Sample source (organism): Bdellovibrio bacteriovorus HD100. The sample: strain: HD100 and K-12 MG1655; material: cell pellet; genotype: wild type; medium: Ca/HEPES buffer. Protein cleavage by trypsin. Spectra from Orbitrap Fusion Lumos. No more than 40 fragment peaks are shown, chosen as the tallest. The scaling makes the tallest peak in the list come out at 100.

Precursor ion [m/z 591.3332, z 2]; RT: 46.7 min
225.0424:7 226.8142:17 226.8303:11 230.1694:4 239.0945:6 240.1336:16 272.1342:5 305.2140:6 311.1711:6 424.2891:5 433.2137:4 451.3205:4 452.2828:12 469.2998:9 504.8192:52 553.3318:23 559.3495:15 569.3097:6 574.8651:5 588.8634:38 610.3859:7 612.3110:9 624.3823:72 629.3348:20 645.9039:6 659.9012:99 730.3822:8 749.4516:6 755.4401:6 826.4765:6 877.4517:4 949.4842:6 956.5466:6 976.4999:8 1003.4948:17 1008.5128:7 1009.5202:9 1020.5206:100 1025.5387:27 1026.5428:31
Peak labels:
b2: 553.3318
y6: 629.3348
b1: 452.2828
y6-NH3: 612.3110
y7: 730.3822
b4: 749.4516
intact tag: 305.2140
a1: 424.2891
y2-NH3: 272.1342
y4: 433.2137
Sequence: [TMTpro]-FTPVGSNR
Estimated confidence: 0.90
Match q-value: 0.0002
Observed mass: 1180.652 Da
Order not shown by the fragments: P3-V4, G5-R8